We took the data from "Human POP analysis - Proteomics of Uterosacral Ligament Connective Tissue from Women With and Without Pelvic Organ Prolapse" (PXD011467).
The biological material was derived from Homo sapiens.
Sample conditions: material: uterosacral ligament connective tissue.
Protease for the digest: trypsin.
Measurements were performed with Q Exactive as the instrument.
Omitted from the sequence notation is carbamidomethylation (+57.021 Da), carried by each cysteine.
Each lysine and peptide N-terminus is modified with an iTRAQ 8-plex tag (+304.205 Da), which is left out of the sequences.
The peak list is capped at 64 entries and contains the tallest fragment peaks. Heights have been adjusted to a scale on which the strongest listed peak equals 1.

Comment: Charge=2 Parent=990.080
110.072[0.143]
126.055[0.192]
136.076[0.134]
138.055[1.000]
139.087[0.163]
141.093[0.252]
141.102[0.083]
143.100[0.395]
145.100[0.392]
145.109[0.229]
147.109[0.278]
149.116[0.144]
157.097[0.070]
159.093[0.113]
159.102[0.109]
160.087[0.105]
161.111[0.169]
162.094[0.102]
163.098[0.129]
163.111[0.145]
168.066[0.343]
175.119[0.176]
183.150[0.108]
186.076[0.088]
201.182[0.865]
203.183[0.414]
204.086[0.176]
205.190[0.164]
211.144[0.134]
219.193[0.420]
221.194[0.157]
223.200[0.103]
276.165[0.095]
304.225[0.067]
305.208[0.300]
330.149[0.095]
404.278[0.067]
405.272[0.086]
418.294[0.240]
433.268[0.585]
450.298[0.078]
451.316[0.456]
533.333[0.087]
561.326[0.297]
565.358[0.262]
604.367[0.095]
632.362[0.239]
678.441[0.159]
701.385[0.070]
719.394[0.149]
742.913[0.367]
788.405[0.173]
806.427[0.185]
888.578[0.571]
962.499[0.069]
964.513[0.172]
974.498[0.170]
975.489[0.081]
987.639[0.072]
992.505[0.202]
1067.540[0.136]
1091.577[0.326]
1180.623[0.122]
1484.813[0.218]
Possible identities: {"QQASSWVPLLNK": "99%"}
PTMs: only the fixed ones
Chemical formula: C76[13C]14H147N23[15N]2O24
Explained intensity: 31%
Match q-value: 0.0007
From protein: Secreted frizzled-related protein 1 (SFRP1, Q8N474)
Stretches of unproven order: P8-L9
Labelled peaks: 451.316 = y(1), 565.358 = y(2), 678.441 = y(3), 888.578 = y(5), 987.639 = y(6), 433.268 = b(1), 561.326 = b(2), 632.362 = b(3), 719.394 = b(4), 806.427 = b(5), 992.505 = b(6), 1091.577 = b(7), 701.385 = b(4)-H2O, 974.498 = b(6)-H2O, 405.272 = a(1), 533.333 = a(2), 604.367 = a(3), 964.513 = a(6), 159.093 = imm. W